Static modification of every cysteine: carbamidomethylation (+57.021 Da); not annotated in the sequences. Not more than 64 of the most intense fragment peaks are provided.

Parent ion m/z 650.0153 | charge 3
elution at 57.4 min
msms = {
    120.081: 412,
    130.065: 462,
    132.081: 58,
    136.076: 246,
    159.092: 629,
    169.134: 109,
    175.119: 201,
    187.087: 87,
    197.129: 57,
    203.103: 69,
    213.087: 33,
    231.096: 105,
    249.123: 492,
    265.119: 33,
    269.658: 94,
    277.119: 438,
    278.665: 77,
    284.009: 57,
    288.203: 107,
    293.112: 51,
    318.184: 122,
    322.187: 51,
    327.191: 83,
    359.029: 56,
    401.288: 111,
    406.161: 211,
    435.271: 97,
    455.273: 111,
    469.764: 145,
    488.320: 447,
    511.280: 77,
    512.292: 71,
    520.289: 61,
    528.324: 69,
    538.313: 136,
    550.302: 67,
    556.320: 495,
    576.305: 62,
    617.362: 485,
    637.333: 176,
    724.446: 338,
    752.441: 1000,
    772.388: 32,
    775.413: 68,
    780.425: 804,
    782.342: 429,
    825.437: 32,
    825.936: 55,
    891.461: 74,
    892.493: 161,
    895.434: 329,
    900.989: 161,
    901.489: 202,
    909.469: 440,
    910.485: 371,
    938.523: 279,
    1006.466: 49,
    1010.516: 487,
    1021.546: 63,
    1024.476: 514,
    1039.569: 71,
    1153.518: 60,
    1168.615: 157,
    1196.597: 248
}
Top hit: RGLQTPVWTEYESILR - secure, 99%
Elemental formula: C88H138N24O26
Monoisotopic mass: 1947.0214 Da
Error: +1.4 ppm
Share of listed intensity explained: 60%
Backbone bonds with an ion: 12 of 15
Protein: Fucose mutarotase (FUOM, A2VDF0)
Residues: 88-103
Species: Homo sapiens
Peak annotations: 175.119 -> y1 | 288.203 -> y2 | 401.288 -> y3 | 488.320 -> y4 | 617.362 -> y5 | 780.425 -> y6 | 909.469 -> y7 | 1010.516 -> y8 | 1196.597 -> y9 | 455.273 -> b4 | 556.320 -> b5 | 278.665 -> b5^2+ | 327.191 -> b6^2+ | 752.441 -> b7 | 938.523 -> b8 | 469.764 -> b8^2+ | 1039.569 -> b9 | 520.289 -> b9^2+ | 1168.615 -> b10 | 891.461 -> y7-H2O | 538.313 -> b5-H2O | 269.658 -> b5-H2O^2+ | 318.184 -> b6-H2O^2+ | 511.280 -> b9-H2O^2+ | 528.324 -> a5 | 724.446 -> a7 | 169.134 -> int. PV-CO | 197.129 -> int. PV | 203.103 -> int. TE-CO | 213.087 -> int. TE-H2O | 231.096 -> int. TE | 265.119 -> int. EY-CO | 293.112 -> int. EY | 136.076 -> Imm-Y | 159.092 -> Imm-W

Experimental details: The specimen is from Homo sapiens. Note that fragmentation was by HCD.